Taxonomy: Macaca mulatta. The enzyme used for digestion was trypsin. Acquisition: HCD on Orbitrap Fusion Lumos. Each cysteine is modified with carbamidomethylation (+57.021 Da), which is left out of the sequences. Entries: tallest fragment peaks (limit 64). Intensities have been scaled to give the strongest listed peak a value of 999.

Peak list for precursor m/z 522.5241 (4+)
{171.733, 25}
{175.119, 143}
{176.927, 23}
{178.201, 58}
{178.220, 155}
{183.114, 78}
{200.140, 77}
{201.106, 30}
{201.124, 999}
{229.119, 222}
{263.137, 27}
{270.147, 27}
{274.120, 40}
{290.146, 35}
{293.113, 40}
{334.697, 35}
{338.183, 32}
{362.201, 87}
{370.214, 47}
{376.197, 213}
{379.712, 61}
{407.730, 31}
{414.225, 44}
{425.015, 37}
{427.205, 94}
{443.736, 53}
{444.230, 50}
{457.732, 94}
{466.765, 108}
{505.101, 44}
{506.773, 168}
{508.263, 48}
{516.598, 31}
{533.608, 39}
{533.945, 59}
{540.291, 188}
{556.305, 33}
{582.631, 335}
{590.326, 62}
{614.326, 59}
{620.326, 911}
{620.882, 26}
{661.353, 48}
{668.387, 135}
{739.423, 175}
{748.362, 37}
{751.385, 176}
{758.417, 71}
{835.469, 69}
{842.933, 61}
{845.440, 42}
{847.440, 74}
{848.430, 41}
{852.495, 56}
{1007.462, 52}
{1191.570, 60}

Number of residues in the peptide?
The peptide has 17 residues.

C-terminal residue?
Arginine, written R.

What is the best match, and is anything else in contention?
{"DLLFRDDTVCLAKLHDR": "near certain, 99%"}

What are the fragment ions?
175.119 is y1, 290.146 is y2, 427.205 is y3, 540.291 is y4, 668.387 is y5, 334.697 is y5++, 739.423 is y6, 370.214 is y6++, 506.773 is y8++, 338.183 is y8+++, 556.305 is y9++, 533.608 is y13+++, 582.631 is y14+++, 620.326 is y15+++, 229.119 is b2, 516.598 is b13+++, 201.124 is a2, 200.140 is int(AK), 444.230 is int(VCLA), 533.945 is y13+++ M+1

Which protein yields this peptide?
Serotransferrin (TF, F7DHR8), residues 647 to 663; number of other genes with the same peptide: 1.

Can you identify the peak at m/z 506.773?
m/z 506.773 is due to y8++, that is, the last 8 residues (CLAKLHDR), charge 2+.